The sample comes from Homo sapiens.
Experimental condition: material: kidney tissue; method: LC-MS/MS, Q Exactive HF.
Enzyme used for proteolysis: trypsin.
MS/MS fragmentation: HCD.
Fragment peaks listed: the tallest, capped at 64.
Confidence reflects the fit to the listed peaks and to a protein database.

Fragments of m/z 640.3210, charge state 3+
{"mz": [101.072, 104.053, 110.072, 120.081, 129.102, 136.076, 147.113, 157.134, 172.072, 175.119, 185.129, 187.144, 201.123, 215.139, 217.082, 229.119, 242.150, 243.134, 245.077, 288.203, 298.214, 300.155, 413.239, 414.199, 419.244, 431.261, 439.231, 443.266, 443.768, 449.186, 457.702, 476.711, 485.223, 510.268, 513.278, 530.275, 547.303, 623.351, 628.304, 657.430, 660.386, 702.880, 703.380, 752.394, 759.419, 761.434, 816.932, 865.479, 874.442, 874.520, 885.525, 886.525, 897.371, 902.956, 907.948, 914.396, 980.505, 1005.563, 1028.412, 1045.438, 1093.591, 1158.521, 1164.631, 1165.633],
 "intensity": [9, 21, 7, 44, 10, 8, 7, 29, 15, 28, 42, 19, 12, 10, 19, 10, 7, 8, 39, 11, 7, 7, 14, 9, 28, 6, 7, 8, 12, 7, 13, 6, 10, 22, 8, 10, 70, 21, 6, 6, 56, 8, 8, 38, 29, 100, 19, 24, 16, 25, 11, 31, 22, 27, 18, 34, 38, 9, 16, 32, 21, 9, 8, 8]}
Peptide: NGDDLRQDMLTLQMLR
Chance of being right: 0.99
Modified residues: none
Chemical formula: C78H135N25O27S2
Calculated monoisotopic mass: 1917.9401 Da
Error: +0.6 ppm
Backbone bonds with an ion: 13 of 15
Protein: Phosphatidylinositol 4,5-bisphosphate 3-kinase catalytic subunit beta isoform (PIK3CB, P42338)
Protein positions: 806-821
Organism: Homo sapiens
Observed mass: 1917.941 Da
Order not shown by the fragments: R6-D8
Peak identities:
ion	m/z
Q immonium	101.072
M immonium	104.053
b2	172.072
y1	175.119
internal-LT-CO	187.144
internal-DL-CO	201.123
internal-LT	215.139
internal-DL	229.119
internal-LQ	242.150
y2	288.203
y3	419.244
b8-NH3++	449.186
b8++	457.702
internal-DLRQ	513.278
y4-NH3	530.275
y4	547.303
y5	660.386
y11++	702.880
y11++ iso1	703.380
y12++	759.419
y6	761.434
y13++	816.932
y14++	874.442
y7	874.520
b8-NH3	897.371
y15++	902.956
b8	914.396
y8	1005.563
b9-NH3	1028.412
b9	1045.438
b10	1158.521